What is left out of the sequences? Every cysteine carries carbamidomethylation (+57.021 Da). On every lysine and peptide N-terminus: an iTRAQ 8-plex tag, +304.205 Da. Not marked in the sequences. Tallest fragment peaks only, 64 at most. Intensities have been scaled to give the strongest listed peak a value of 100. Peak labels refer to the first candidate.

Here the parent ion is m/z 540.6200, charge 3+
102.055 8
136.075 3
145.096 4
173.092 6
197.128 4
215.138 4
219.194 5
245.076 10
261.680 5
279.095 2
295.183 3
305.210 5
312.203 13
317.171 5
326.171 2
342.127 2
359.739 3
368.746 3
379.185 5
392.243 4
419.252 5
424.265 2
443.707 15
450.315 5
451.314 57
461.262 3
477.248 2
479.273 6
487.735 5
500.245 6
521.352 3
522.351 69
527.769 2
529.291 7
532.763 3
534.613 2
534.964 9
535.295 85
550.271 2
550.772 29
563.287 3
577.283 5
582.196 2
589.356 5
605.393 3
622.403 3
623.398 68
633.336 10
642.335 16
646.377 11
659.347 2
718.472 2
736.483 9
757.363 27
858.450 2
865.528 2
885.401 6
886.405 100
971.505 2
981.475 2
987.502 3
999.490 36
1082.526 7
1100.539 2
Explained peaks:
y5 633.336
y5++ 317.171
y8++ 487.735
b1 419.252
b3 589.356
b4 646.377
b6 858.450
b7 987.502
p-H2O+++ 534.613
Imm-E 102.055
intact tag 305.210
Best hit: NLGGPDEPLTM[Oxidation]R, probability 90%
Calculated mass: 1618.8292 Da
Precursor error: +5.6 ppm
Cleavages seen: 5 of 11
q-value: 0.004
From protein: Divinyl chlorophyllide a 8-vinyl-reductase, chloroplastic (PHATRDRAFT_30690, B7GC47)
Position in protein: 258-269
Organism: Phaeodactylum tricornutum
Measured neutral mass: 1618.838 Da

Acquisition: Organism of origin: Phaeodactylum tricornutum. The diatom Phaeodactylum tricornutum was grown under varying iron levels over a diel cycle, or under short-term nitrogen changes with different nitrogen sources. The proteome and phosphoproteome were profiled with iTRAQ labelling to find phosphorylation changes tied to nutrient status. Recorded for this sample: material: cells. Proteolytic enzyme: trypsin. Spectra were acquired on LTQ Orbitrap Velos.